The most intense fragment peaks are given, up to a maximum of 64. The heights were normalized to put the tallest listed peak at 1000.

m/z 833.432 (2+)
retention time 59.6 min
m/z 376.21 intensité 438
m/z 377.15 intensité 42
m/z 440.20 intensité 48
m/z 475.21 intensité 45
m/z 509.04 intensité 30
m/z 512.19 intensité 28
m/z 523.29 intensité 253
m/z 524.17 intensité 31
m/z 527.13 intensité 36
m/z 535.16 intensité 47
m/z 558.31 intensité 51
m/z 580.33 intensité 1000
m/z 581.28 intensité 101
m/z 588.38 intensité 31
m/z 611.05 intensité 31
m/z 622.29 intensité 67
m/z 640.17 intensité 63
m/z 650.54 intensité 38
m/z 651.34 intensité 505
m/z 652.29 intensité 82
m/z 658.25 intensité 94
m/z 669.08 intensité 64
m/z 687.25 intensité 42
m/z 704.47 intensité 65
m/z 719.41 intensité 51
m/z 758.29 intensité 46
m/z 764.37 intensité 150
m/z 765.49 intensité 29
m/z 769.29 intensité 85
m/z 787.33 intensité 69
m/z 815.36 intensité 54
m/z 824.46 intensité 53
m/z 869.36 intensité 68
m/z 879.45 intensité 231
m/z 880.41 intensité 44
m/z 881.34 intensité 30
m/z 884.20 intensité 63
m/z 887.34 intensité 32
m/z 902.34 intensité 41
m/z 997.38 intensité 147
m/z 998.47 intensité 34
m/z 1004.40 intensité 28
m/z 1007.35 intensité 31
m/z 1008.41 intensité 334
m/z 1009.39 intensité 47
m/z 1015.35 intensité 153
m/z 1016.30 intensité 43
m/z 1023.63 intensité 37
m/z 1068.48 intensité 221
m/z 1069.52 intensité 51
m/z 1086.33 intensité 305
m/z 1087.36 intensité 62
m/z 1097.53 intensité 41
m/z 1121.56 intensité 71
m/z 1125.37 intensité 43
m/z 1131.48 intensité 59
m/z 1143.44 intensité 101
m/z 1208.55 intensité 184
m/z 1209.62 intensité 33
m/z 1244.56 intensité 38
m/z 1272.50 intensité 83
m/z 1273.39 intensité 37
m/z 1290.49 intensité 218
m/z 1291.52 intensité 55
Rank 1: EEAQSLEDLAGFK(tmt), probability 0.99
Chemical formula: C70[13C]4H117N16[15N]O26
Matched intensity: 83%
Taxon: Homo sapiens
Residues the ladder does not order: A3-Q4
Annotated peaks:
m/z 376.21 intensité 438 [y1]
m/z 377.15 intensité 42 [y1 M+1]
m/z 440.20 intensité 48 [?]
m/z 475.21 intensité 45 [?]
m/z 509.04 intensité 30 [?]
m/z 512.19 intensité 28 [?]
m/z 523.29 intensité 253 [y2]
m/z 524.17 intensité 31 [y2 M+1]
m/z 527.13 intensité 36 [b5-H2O]
m/z 535.16 intensité 47 [?]
m/z 558.31 intensité 51 [?]
m/z 580.33 intensité 1000 [y3]
m/z 581.28 intensité 101 [y3 M+1]
m/z 588.38 intensité 31 [?]
m/z 611.05 intensité 31 [?]
m/z 622.29 intensité 67 [?]
m/z 640.17 intensité 63 [b6-H2O]
m/z 650.54 intensité 38 [?]
m/z 651.34 intensité 505 [y4]
m/z 652.29 intensité 82 [y4 M+1]
m/z 658.25 intensité 94 [b6]
m/z 669.08 intensité 64 [?]
m/z 687.25 intensité 42 [?]
m/z 704.47 intensité 65 [y11(2+)]
m/z 719.41 intensité 51 [?]
m/z 758.29 intensité 46 [?]
m/z 764.37 intensité 150 [y5]
m/z 765.49 intensité 29 [y5 M+1]
m/z 769.29 intensité 85 [b7-H2O]
m/z 787.33 intensité 69 [b7]
m/z 815.36 intensité 54 [?]
m/z 824.46 intensité 53 [precursor-H2O(2+)]
m/z 869.36 intensité 68 [?]
m/z 879.45 intensité 231 [y6]
m/z 880.41 intensité 44 [y6 M+1]
m/z 881.34 intensité 30 [?]
m/z 884.20 intensité 63 [b8-H2O]
m/z 887.34 intensité 32 [?]
m/z 902.34 intensité 41 [b8]
m/z 997.38 intensité 147 [b9-H2O]
m/z 998.47 intensité 34 [?]
m/z 1004.40 intensité 28 [?]
m/z 1007.35 intensité 31 [?]
m/z 1008.41 intensité 334 [y7]
m/z 1009.39 intensité 47 [y7 M+1]
m/z 1015.35 intensité 153 [b9]
m/z 1016.30 intensité 43 [b9 M+1]
m/z 1023.63 intensité 37 [?]
m/z 1068.48 intensité 221 [b10-H2O]
m/z 1069.52 intensité 51 [?]
m/z 1086.33 intensité 305 [b10]
m/z 1087.36 intensité 62 [b10 M+1]
m/z 1097.53 intensité 41 [?]
m/z 1121.56 intensité 71 [y8]
m/z 1125.37 intensité 43 [b11-H2O]
m/z 1131.48 intensité 59 [?]
m/z 1143.44 intensité 101 [b11]
m/z 1208.55 intensité 184 [y9]
m/z 1209.62 intensité 33 [y9 M+1]
m/z 1244.56 intensité 38 [?]
m/z 1272.50 intensité 83 [b12-H2O]
m/z 1273.39 intensité 37 [?]
m/z 1290.49 intensité 218 [b12]
m/z 1291.52 intensité 55 [b12 M+1]

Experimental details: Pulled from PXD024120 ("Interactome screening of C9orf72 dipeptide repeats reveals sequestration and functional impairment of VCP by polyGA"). Organism: Homo sapiens. Sample conditions: strain: HEK293T; material: cells; extract: streptavidin pull-down of biotinylated proteins; mixed conditions: BioID2 alone, BioID2-polyGP, -polyGA, -polyPA, -polyGR, -polyPR, pools. Protein cleavage by trypsin. Recorded with CID fragmentation (instrument: Orbitrap Fusion Lumos). The fragment scans are low resolution (about ±0.5 m/z).